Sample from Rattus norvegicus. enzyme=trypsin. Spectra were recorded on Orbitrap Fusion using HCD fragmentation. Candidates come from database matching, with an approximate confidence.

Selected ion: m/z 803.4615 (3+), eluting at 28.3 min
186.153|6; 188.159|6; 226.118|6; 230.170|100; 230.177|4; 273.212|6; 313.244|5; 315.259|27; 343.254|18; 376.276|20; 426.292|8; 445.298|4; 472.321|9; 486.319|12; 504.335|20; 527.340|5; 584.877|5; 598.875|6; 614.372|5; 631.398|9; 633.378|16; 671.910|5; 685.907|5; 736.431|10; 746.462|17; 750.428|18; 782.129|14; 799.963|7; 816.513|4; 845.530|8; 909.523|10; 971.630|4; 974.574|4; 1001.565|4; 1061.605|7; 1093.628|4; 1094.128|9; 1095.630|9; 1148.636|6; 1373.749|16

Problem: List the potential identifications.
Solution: [+229.1629]-LM[+15.9949]TSK[+229.1629]PQSSEVLEQK[+229.1629], 99%

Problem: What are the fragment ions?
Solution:
tag ion	230.17
a(1)	315.26
b(1)	343.25
y(1)	376.28
b(2)-CH4SO	426.29
y(2)	504.34
b(3)-CH4SO	527.34
b(4)-CH4SO	614.37
y(3)	633.38
y(4)	746.46
p-CH4SO^3+	782.13
y(5)	845.53
y(12)^2+	909.52
b(5)-CH4SO	971.63
y(6)	974.57
y(7)	1061.61
y(8)	1148.64
y(10)	1373.75

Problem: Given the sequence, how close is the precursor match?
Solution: The calculated m/z is 803.4606, so the error is +1.1 ppm.